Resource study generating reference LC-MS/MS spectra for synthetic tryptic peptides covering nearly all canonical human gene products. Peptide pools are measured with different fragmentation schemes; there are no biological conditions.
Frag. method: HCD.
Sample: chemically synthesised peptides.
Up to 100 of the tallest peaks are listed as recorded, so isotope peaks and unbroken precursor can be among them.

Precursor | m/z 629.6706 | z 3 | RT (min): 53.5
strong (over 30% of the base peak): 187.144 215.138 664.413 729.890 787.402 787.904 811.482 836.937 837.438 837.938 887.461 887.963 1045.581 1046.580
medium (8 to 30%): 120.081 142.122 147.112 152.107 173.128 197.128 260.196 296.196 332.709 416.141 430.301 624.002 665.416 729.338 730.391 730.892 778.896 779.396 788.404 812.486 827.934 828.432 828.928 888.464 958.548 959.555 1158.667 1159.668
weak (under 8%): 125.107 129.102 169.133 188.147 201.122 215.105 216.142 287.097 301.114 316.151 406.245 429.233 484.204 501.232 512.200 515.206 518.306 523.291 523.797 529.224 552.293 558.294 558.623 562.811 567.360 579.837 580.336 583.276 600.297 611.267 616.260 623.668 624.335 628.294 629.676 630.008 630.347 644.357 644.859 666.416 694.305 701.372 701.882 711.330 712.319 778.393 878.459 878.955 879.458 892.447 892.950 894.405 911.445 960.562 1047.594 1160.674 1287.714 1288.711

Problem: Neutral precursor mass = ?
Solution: 1885.990 Da, which is the difference m/z − 1.00728 multiplied by 3.

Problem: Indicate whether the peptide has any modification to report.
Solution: Nope.

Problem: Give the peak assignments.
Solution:
147.112,y1
260.196,y2
187.144,y3++
430.301,y4
567.360,y5
664.413,y6
332.709,y6++
811.482,y7
406.245,y7++
958.548,y8
1045.581,y9
523.291,y9++
1158.667,y10
579.837,y10++
1287.714,y11
644.357,y11++
701.372,y12++
729.890,y13++
787.402,y14++
836.937,y15++
558.294,y15+++
887.461,y16++
215.138,b2
429.233,b4
600.297,b6
729.338,b7
129.102,y1-H2O
778.393,y14-H2O++
778.896,y14-NH3++
827.934,y15-H2O++
878.459,y16-H2O++
878.955,y16-NH3++
197.128,b2-H2O
296.196,b3-H2O
583.276,b6-NH3
711.330,b7-H2O
712.319,b7-NH3
911.445,b9-H2O
623.668,precursor-H2O+++
173.128,internal-TV-CO
201.122,internal-TV
287.097,internal-DGN
301.114,internal-GNE
316.151,internal-TVD
416.141,internal-DGNE
518.306,internal-PHGIL
120.081,Imm-F
216.142,b2 isotope
523.797,y9++ isotope
580.336,y10++ isotope
624.002,precursor-H2O+++ isotope
624.335,precursor-H2O+++ 2nd isotope
644.859,y11++ isotope
665.416,y6 isotope
666.416,y6 2nd isotope
730.391,y13++ isotope
730.892,y13++ 2nd isotope
779.396,y14-NH3++ isotope
787.904,y14++ isotope
788.404,y14++ 2nd isotope
812.486,y7 isotope
828.432,y15-H2O++ isotope
828.928,y15-H2O++ 2nd isotope
837.438,y15++ isotope
837.938,y15++ 2nd isotope
879.458,y16-NH3++ isotope
887.963,y16++ isotope
888.464,y16++ 2nd isotope
959.555,y8 isotope
960.562,y8 2nd isotope
1046.580,y9 isotope
1159.668,y10 isotope
1160.674,y10 2nd isotope
1288.711,y11 isotope

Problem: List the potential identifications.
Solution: LTVDGNELSFFPHGILK, 99%